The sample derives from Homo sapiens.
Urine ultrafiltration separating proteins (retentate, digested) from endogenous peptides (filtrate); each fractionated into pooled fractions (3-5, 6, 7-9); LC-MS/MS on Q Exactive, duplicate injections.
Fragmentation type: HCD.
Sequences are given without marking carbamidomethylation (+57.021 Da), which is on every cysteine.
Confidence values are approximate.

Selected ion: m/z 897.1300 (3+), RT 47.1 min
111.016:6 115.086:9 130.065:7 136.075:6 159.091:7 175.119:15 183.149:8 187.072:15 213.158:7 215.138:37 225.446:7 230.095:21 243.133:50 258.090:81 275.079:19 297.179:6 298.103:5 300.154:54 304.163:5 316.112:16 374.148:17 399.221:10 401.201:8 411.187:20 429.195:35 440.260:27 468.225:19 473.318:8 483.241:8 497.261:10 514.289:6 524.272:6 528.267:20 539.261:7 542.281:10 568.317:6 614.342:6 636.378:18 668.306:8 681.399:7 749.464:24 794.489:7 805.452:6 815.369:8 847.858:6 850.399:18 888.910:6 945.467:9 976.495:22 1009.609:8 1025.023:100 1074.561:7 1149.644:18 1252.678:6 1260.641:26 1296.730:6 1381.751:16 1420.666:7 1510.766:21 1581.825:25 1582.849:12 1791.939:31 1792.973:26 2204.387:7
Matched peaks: y4 (473.318); y5 +Y (636.378); y6 +L (749.464); y8 +FI (1009.609); y11 +ENE (1381.751); y12 +E (1510.766); y13 +A (1581.825); y15 +PL (1791.939); y16²⁺ +C (976.495); y17²⁺ +P (1025.023); y18²⁺ +V (1074.561); b2 +LE (243.133); b3 +G (300.154); b4 +E (429.195); b5 +L (542.281); b4-H2O (411.187); b5-H2O (524.272); a2 (215.138); a4 (401.201); int EG (187.072); int LV (213.158); int PC-CO (230.095); int PC (258.090); int EGE-H2O (298.103); int EGE (316.112); int GELV (399.221); int PCPL (468.225); int PCPLA (539.261); int PCPLAE (668.306); immonium Y (136.075)
Sequences that fit:
1. LEGELVPCPLAEENEFILYAVRK	good
Mods: only the fixed ones
Formula: C122H193N29O37S
Calculated mass: 2688.3833 Da
Matched intensity: 66%
Bonds covered: 14 of 22
Protein match: Sortilin-related receptor (SORL1, Q92673)
Protein positions: 745-767
Neutral mass: 2688.368 Da
Stretches of unproven order: L1-E2, P9-L10, E13-E15, F16-I17, A20-K23